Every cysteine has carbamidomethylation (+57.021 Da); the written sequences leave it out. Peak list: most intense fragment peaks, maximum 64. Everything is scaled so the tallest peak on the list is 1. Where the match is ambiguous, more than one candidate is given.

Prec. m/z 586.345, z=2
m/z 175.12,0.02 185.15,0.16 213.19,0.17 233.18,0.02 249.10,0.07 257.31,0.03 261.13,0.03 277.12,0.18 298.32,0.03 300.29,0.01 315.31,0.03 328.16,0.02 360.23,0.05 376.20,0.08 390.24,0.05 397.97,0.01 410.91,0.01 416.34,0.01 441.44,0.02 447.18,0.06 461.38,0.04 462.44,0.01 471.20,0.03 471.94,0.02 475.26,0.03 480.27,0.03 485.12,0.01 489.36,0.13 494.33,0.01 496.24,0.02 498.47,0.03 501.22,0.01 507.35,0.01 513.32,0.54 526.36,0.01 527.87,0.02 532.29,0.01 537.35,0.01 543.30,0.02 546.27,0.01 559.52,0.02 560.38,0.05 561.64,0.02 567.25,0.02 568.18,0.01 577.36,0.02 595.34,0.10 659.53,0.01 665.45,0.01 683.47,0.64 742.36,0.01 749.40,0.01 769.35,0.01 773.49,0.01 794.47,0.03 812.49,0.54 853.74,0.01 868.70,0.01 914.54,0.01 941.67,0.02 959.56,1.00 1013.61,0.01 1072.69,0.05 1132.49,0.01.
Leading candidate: VLFEVAPAVAR 0.95
Modified residues: none | Theoretical neutral mass: 1170.6761 Da | Intensity explained: 75% | Bond coverage: 5 of 10 | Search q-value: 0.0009 | Measured neutral mass: 1170.675 Da | Order not fixed by the main ion series: V5-A6, P7-R11
Assignments:
m/z 175.12,0.02 [?] 185.15,0.16 [a2] 213.19,0.17 [b2] 233.18,0.02 [?] 249.10,0.07 [?] 257.31,0.03 [y5(2+)] 261.13,0.03 [?] 277.12,0.18 [?] 298.32,0.03 [?] 300.29,0.01 [?] 315.31,0.03 [?] 328.16,0.02 [?] 360.23,0.05 [b3] 376.20,0.08 [?] 390.24,0.05 [?] 397.97,0.01 [?] 410.91,0.01 [?] 416.34,0.01 [?] 441.44,0.02 [?] 447.18,0.06 [?] 461.38,0.04 [a4] 462.44,0.01 [?] 471.20,0.03 [b4-H2O] 471.94,0.02 [?] 475.26,0.03 [?] 480.27,0.03 [y9(2+)] 485.12,0.01 [?] 489.36,0.13 [b4] 494.33,0.01 [?] 496.24,0.02 [y5-NH3] 498.47,0.03 [?] 501.22,0.01 [?] 507.35,0.01 [?] 513.32,0.54 [y5] 526.36,0.01 [?] 527.87,0.02 [?] 532.29,0.01 [?] 537.35,0.01 [?] 543.30,0.02 [?] 546.27,0.01 [?] 559.52,0.02 [?] 560.38,0.05 [a5] 561.64,0.02 [?] 567.25,0.02 [y6-NH3] 568.18,0.01 [?] 577.36,0.02 [precursor-H2O(2+)] 595.34,0.10 [?] 659.53,0.01 [?] 665.45,0.01 [?] 683.47,0.64 [y7] 742.36,0.01 [?] 749.40,0.01 [?] 769.35,0.01 [?] 773.49,0.01 [?] 794.47,0.03 [y8-H2O] 812.49,0.54 [y8] 853.74,0.01 [?] 868.70,0.01 [?] 914.54,0.01 [?] 941.67,0.02 [?] 959.56,1.00 [y9] 1013.61,0.01 [?] 1072.69,0.05 [y10] 1132.49,0.01 [?].

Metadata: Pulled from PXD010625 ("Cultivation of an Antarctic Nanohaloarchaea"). Sample conditions: run type: fraction series; organism: Candidatus Nanohaloarchaeum antarcticus with Halorubrum lacusprofundi (enrichment co-culture); material: cells (whole cell protein extract); extract: SDS-PAGE gel slice, in-gel trypsin digest; fraction: gel slice 95-175 kDa. Digestion: trypsin. Instrument used: Orbitrap Fusion Lumos. Fragment tolerance: 0.5 m/z.